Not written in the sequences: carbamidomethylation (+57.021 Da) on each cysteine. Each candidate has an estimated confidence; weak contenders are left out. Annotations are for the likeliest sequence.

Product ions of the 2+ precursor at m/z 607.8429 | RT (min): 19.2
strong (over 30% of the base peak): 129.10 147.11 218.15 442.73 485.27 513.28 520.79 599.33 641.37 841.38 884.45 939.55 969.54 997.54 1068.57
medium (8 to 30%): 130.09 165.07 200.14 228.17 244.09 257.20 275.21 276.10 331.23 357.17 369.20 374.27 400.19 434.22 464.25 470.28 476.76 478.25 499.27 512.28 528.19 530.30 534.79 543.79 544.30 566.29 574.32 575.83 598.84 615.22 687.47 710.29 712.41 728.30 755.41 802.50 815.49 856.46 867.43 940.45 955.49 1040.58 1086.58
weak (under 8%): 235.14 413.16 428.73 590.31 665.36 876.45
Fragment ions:
ion	m/z
y1-H2O	129.10
y1-NH3	130.09
y1	147.11
y2-H2O	200.14
y2	218.15
int. NE	244.09
y3	331.23
int. NEL	357.17
b6-H2O++	369.20
b3	400.19
b7-NH3++	434.22
b7++	442.73
b8++	499.27
b4	513.28
b9++	534.79
y5	574.32
p-H2O++	598.84
p-NH3++	599.33
b5	641.37
b6	755.41
y7	815.49
a7	856.46
b7-NH3	867.43
b7	884.45
a8	969.54
b8	997.54
a9	1040.58
b9	1068.57
Plausible peptides:
* RNELKNEIAK | confident, 99%
Modifications: none; Formula: C51H91N17O17; Precursor error: -5.5 ppm; Share of listed intensity explained: 59%; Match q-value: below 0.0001; Species: Flavobacterium johnsoniae; Order not shown by the fragments: R1-E3
Probable second peptide in the scan: M(+15.99)QHDSLIVKK [z=2] - y2 275.21, b2 276.10, y3 374.27, b3 413.16, b4 528.19, b5 615.22, y6 687.47, b6 728.30, y7 802.50, b7 841.38, y8 939.55, b8 940.45

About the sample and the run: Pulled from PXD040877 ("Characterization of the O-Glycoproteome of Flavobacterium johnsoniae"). Species of origin: Flavobacterium johnsoniae UW101. Digestion enzyme: trypsin. Mass spectrometer used: Orbitrap Fusion Lumos.